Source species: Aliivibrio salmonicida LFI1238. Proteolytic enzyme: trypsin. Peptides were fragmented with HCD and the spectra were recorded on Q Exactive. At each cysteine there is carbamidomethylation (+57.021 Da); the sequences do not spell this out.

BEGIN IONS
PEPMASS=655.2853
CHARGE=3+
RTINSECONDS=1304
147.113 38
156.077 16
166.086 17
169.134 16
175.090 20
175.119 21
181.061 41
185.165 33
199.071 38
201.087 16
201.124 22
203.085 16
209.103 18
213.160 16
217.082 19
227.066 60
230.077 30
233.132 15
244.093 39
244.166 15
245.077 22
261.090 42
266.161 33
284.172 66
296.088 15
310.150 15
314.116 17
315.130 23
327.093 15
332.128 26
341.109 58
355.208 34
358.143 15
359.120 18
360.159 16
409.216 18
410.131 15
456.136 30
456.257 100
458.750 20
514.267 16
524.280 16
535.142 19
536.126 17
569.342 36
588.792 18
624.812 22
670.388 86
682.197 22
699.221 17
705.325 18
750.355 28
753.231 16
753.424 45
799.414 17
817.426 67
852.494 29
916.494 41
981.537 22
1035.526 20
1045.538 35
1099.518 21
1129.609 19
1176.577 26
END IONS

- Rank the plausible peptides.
  EDNDNEAMEVM[Oxidation]TITAHK (confident)

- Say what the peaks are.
  m/z 147.11: y1
m/z 175.09: int. AM-CO
m/z 201.09: int. EA
m/z 203.09: int. AM
m/z 209.10: int. AH
m/z 217.08: a2
m/z 227.07: b2-H2O
m/z 230.08: int. DN
m/z 244.09: int. NE
m/z 245.08: b2
m/z 261.09: int. ME
m/z 266.16: y2-H2O
m/z 284.17: y2
m/z 310.15: int. TAH
m/z 314.12: int. EAM-H2O
m/z 315.13: int. NEA
m/z 332.13: int. EAM
m/z 341.11: b3-H2O
m/z 355.21: y3
m/z 359.12: b3
m/z 360.16: int. MEV
m/z 409.22: y7^2+
m/z 456.14: b4-H2O
m/z 456.26: y4
m/z 458.75: y8^2+
m/z 514.27: y9-H2O^2+
m/z 569.34: y5
m/z 588.79: y10^2+
m/z 670.39: y6
m/z 699.22: b6-H2O
m/z 753.42: y7-CH4SO
m/z 799.41: y7-H2O
m/z 817.43: y7
m/z 852.49: y8-CH4SO
m/z 916.49: y8
m/z 981.54: y9-CH4SO
m/z 1045.54: y9
m/z 1176.58: y10